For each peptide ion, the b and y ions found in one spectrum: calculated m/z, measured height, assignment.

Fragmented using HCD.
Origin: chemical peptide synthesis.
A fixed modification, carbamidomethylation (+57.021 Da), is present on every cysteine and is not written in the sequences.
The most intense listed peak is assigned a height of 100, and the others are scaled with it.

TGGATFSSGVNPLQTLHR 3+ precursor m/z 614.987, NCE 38
159.076 33 b2; 175.119 27 y1; 216.098 57 b3; 287.135 12 b4; 312.178 13 y2;
388.183 4 b5; 425.262 11 y3; 432.756 12 y7 2+; 489.778 6 y8 2+; 526.310 31 y4;
535.251 1 b6; 654.368 52 y5; 766.337 1 b9; 767.452 17 y6; 864.505 100 y7;
978.548 41 y8; 1077.616 6 y9; 1134.638 10 y10; 1221.670 8 y11; 1308.702 8 y12

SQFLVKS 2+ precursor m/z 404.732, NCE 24
106.050 5 y1; 216.098 68 b2; 234.145 31 y2; 297.186 1 y5 2+; 333.213 16 y3;
352.211 9 b6 2+; 361.216 3 y6 2+; 363.166 15 b3; 446.297 15 y4; 476.250 10 b4;
575.319 6 b5; 593.366 100 y5; 721.424 2 y6

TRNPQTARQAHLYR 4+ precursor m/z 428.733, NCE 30
175.119 19 y1; 186.603 1 b3 2+; 235.130 4 b4 2+; 258.156 10 b2; 294.666 13 y4 2+;
299.159 3 b5 2+; 338.182 42 y2; 338.858 2 y8 3+; 349.683 2 b6 2+; 372.199 58 b3;
372.540 4 y9 3+; 385.201 1 b7 2+; 394.214 2 y6 2+; 415.227 2 y10 3+; 421.222 15 b11 3+;
447.578 27 y11 3+; 451.266 76 y3; 458.916 1 b12 3+; 463.252 6 b8 2+; 469.252 3 b4;
472.265 5 y7 2+; 485.592 2 y12 3+; 507.783 22 y8 2+; 527.281 16 b9 2+; 537.626 5 y13 3+;
558.307 100 y9 2+; 562.800 54 b10 2+; 588.325 10 y4; 597.310 5 b5; 622.336 13 y10 2+;
631.329 22 b11 2+; 659.362 2 y5; 670.863 2 y11 2+; 787.421 2 y6

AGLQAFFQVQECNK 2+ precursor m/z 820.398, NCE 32
129.066 6 b2; 147.113 7 y1; 242.150 67 b3; 261.156 15 y2; 370.208 28 b4;
441.246 29 b5; 526.745 5 y8 2+; 550.229 48 y4; 588.314 12 b6; 678.288 54 y5;
735.382 7 b7; 777.356 61 y6; 905.415 50 y7; 962.509 4 b9; 1052.483 100 y8;
1199.551 87 y9; 1270.589 80 y10; 1398.647 9 y11

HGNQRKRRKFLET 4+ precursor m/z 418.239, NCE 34
120.066 100 y1; 195.088 16 b2; 297.149 5 b5 2+; 387.899 15 b9 3+; 436.922 27 b10 3+;
454.609 7 y10 3+; 474.616 26 b11 3+; 475.283 13 y7 2+; 511.630 66 y12 3+; 517.297 9 b8 2+;
517.631 79 b12 3+